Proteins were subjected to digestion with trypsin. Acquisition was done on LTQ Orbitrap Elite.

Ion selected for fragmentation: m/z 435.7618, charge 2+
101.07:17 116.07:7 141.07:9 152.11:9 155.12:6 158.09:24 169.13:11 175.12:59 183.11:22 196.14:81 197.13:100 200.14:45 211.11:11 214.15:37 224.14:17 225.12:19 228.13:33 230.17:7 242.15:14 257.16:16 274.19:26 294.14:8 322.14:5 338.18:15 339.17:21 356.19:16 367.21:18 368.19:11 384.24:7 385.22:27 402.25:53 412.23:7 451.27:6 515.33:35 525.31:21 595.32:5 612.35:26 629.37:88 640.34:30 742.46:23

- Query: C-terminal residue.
  Residue: arginine (R).

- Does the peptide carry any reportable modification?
  No, none.

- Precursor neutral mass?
  869.509 Da, where the mass equals 2 times (m/z − 1.00728).

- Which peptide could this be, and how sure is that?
  1. QLNIQVR (very strong)

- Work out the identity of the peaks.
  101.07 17 a1
116.07 7 ?
141.07 9 ?
152.11 9 ?
155.12 6 ?
158.09 24 y1-NH3
169.13 11 ?
175.12 59 y1
183.11 22 ?
196.14 81 ?
197.13 100 ?
200.14 45 internal LN-CO
211.11 11 ?
214.15 37 a2
224.14 17 b2-H2O
225.12 19 b2-NH3
228.13 33 internal LN
230.17 7 ?
242.15 14 b2
257.16 16 y2-NH3
274.19 26 y2
294.14 8 ?
322.14 5 ?
338.18 15 b3-H2O
339.17 21 b3-NH3
356.19 16 b3
367.21 18 ?
368.19 11 ?
384.24 7 y3-H2O
385.22 27 y3-NH3
402.25 53 y3
412.23 7 ?
451.27 6 b4-H2O
515.33 35 y4
525.31 21 ?
595.32 5 ?
612.35 26 y5-NH3
629.37 88 y5
640.34 30 ?
742.46 23 y6

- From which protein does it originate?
  VWFD domain-containing protein (MGAL_10B092382A, A0A8B6HNF8), residues 2154 to 2160 (not unique: other genes encoding it, 2).

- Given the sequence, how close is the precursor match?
  Calculation gives m/z 435.7614, hence an error of +0.9 ppm.

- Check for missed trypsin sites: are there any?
  No site was missed.

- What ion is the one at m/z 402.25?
  The signal at m/z 402.25 is annotated y3: the last 3 residues (QVR), charge 1+.